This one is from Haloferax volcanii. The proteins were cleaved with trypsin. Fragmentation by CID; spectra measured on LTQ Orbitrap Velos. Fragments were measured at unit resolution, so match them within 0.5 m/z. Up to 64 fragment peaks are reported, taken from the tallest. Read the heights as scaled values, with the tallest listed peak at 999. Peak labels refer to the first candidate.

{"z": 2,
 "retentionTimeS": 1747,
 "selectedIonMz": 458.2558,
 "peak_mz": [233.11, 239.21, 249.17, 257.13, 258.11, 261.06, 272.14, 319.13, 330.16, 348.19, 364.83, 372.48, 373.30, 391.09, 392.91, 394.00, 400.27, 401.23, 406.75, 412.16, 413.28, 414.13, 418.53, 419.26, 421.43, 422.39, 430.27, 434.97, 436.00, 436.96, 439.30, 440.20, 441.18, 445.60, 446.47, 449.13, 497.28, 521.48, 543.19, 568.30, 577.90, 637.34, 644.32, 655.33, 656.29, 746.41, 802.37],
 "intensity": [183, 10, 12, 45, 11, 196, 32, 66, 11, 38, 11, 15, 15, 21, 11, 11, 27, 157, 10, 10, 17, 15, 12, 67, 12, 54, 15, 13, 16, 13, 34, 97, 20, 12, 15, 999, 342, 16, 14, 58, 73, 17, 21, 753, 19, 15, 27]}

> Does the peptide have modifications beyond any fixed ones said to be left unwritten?
No, none.

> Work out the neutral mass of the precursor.
First m/z − 1.00728, then × 2: 914.497 Da.

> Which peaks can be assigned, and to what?
m/z 233.11: a2
m/z 261.06: b2
m/z 272.14: y2
m/z 319.13: y6-H2O^2+
m/z 348.19: b3
m/z 400.27: y3
m/z 401.23: b4-H2O
m/z 419.26: b4
m/z 449.13: prec-H2O^2+
m/z 497.28: y4
m/z 568.30: y5
m/z 644.32: b6
m/z 655.33: y6
m/z 656.29: y6 M+1
m/z 802.37: y7

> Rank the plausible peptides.
1) LFSAPQPR (0.99)